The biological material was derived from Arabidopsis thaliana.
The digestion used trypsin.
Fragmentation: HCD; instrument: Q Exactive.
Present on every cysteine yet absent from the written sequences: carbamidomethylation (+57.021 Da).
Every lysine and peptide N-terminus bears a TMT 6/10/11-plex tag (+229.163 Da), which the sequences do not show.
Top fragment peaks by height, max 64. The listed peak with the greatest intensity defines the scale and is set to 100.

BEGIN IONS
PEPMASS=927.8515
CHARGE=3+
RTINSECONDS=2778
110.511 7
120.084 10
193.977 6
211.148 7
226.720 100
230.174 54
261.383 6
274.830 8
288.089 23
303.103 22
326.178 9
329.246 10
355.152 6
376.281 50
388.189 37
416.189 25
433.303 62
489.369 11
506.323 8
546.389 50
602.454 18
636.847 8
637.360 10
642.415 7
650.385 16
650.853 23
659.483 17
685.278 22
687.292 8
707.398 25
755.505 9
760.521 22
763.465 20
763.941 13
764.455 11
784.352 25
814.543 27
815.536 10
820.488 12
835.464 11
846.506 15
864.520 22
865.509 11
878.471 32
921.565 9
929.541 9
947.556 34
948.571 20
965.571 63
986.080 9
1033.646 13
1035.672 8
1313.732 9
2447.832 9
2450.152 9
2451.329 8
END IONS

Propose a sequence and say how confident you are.
YIGSLTTPPCSENVSWTILGK [confident, 99%]

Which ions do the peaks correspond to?
376.281 y_1+
433.303 y_2+
546.389 y_3+
659.483 y_4+
760.521 y_5+
1033.646 y_7+
506.323 b_2+
650.385 b_4+
763.465 b_5+
864.520 b_6+
965.571 b_7+
846.506 b_6-H2O+
947.556 b_7-H2O+
355.152 int. PPC
685.278 int. PPCSEN
687.292 int. PCSENV
230.174 cleaved tag
865.509 b_6+ isotope
948.571 b_7-H2O+ isotope

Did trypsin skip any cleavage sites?
No site was missed.